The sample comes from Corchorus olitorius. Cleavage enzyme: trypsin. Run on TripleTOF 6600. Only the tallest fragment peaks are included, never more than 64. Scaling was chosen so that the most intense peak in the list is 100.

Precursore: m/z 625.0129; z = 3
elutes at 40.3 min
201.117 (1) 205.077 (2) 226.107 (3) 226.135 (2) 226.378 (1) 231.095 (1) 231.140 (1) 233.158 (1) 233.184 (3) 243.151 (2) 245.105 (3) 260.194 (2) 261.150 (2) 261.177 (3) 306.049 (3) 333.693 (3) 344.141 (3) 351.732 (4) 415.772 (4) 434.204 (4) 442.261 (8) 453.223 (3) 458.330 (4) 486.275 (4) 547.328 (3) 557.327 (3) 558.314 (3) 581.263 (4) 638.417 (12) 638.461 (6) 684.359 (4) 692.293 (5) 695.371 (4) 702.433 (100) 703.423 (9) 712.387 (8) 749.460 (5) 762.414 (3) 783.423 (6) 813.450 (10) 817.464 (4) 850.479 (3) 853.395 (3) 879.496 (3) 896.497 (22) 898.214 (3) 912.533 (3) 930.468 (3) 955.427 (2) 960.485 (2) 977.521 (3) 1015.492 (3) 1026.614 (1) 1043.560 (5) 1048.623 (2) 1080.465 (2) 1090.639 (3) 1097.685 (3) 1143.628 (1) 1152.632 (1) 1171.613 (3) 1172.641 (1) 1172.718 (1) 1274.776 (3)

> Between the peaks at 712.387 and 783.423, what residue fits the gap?
Between the peaks lies a gap of 71.036, matching alanine (A), for which the residue mass is 71.037.

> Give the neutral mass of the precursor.
The neutral mass is 1872.017 Da, from (m/z − 1.00728) × 3.

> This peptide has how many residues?
The peptide has 16 residues.

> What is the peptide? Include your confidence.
{"EPPQFIALFQPM(ox)VVLK": "99%"}

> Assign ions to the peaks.
260.194 → y2
434.204 → b4-H2O
458.330 → y4
486.275 → internal PQFI
581.263 → b5-H2O
695.371 → b6-NH3
702.433 → y6
712.387 → b6
783.423 → b7
813.450 → y7-NH3
879.496 → b8-NH3
896.497 → b8
960.485 → y8-NH3
977.521 → y8
1043.560 → b9
1090.639 → y9
1097.685 → y10-CH4SO
1143.628 → a10
1171.613 → b10
1274.776 → y11

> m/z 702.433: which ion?
The m/z 702.433 peak is y6, meaning the last 6 residues (PMVVLK), charge 1+.

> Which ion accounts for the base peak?
That peak, m/z 702.433, is y6: the last 6 residues (PMVVLK), charge 1+.

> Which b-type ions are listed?
b6, b7, b8, b9 and b10.